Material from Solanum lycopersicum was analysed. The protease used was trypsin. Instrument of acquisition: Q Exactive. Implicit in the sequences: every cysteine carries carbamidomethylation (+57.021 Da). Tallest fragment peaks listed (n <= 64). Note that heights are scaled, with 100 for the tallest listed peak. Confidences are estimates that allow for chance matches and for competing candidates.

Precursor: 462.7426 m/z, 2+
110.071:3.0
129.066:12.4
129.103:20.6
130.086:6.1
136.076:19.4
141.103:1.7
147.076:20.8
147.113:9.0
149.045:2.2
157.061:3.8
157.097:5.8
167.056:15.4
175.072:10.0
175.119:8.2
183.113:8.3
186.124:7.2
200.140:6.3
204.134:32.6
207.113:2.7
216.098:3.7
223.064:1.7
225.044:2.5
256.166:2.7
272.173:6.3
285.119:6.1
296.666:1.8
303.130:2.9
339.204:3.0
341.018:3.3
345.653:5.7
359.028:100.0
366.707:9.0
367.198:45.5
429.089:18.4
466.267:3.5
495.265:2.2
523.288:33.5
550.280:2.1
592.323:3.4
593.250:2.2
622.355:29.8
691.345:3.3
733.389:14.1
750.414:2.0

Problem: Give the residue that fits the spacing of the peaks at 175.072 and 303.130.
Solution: Peak-to-peak difference 128.058; matches glutamine (Q), residue mass 128.059.

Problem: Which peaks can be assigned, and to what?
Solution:
mz,ion
367.198,y3
523.288,y5
204.134,y2
622.355,y6
147.076,a2
129.103,y1-H2O
136.076,imm. Y
733.389,y7-NH3
175.072,b2
147.113,y1
186.124,y2-H2O
285.119,b3-H2O
130.086,y1-NH3
157.097,internal-VG
157.061,b2-H2O
216.098,internal-SQ
466.267,y4
303.130,b3
256.166,internal-VGV
750.414,y7

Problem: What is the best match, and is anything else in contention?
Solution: SSQVGVYGK [99%]

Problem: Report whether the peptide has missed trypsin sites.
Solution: No site was missed.